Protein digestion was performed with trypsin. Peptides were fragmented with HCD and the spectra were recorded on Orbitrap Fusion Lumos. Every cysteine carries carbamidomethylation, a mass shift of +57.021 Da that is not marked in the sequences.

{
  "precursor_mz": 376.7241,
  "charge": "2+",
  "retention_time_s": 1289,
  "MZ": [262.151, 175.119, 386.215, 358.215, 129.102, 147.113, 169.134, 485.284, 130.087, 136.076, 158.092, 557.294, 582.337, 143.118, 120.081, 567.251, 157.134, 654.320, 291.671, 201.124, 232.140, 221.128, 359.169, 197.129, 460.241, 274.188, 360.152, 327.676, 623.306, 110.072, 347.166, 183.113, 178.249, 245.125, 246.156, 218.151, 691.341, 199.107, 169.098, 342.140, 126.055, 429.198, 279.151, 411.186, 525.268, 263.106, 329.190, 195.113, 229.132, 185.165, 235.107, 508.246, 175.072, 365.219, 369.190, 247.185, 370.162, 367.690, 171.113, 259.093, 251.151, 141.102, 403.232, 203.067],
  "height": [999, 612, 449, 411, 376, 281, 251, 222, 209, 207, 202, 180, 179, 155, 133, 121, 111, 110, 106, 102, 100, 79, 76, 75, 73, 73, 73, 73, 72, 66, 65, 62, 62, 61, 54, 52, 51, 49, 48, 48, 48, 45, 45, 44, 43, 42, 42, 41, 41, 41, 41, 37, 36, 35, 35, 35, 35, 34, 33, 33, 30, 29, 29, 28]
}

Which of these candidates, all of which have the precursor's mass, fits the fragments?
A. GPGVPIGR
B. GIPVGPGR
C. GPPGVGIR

It's B: GIPVGPGR. Series b and y, matched ions: 2 for A, 8 for B and 1 for C.

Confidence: 0.99
Peak annotations: 175.119 is y1, 232.140 is y2, 329.190 is y3, 386.215 is y4, 485.284 is y5, 582.337 is y6, 291.671 is y6^2, 171.113 is b2, 158.092 is y1-NH3, 369.190 is y4-NH3, 143.118 is a2